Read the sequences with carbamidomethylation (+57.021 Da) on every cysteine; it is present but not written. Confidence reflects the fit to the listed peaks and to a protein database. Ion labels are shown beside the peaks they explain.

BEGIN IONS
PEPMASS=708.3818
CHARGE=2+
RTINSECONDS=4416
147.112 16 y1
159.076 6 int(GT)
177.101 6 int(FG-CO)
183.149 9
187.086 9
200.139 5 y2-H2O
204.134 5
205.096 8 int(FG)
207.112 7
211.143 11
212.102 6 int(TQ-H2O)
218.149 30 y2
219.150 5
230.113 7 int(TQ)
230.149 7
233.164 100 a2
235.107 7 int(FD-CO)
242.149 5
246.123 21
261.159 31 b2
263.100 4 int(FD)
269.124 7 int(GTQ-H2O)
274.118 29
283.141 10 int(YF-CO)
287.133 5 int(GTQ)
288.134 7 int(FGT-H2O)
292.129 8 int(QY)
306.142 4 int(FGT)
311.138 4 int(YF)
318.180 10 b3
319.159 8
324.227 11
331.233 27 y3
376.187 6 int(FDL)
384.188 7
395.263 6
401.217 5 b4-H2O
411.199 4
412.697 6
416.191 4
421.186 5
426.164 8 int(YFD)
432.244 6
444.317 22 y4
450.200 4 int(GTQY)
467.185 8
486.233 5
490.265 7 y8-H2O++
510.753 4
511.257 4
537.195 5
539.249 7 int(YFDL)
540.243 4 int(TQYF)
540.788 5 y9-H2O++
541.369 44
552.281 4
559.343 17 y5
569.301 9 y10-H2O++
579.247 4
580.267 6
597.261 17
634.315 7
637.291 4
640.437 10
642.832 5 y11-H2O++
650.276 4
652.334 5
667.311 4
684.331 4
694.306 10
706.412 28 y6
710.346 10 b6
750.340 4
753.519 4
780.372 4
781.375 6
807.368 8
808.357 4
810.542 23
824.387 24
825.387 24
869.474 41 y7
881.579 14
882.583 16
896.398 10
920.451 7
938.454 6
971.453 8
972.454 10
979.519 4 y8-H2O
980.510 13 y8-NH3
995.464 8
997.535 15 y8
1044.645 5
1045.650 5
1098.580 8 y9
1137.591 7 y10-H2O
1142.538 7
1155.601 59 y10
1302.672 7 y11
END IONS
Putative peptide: LFGTQYFDLLAK (confidence 99%)
Modifications: none | Formula: C69H102N14O18 | Monoisotopic mass: 1414.7497 Da | Precursor error: -0.4 ppm | Intensity explained: 54% | Backbone bonds with an ion: 11 of 11 | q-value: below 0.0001 | From protein: Uncharacterized protein (PTTT1_LOCUS3640, A0A8J9X0G5) | Species: Phaeodactylum tricornutum | Stretches of unproven order: none

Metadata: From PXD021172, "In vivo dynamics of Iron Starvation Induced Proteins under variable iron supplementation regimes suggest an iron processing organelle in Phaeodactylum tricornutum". Material from Phaeodactylum tricornutum was analysed. The study follows the in vivo localisation of fluorescently tagged iron starvation induced proteins in the diatom Phaeodactylum tricornutum under different iron sources and iron status. A global proteomic analysis compared iron-deficient cells with iron-deficient cells exposed to the siderophore-analogue gallium-desferrichrome (Ga(III)-DFCH) to identify cellular responses to siderophores. Sample details: material: cells. Protease for the digest: trypsin. Data acquired on Q Exactive Plus.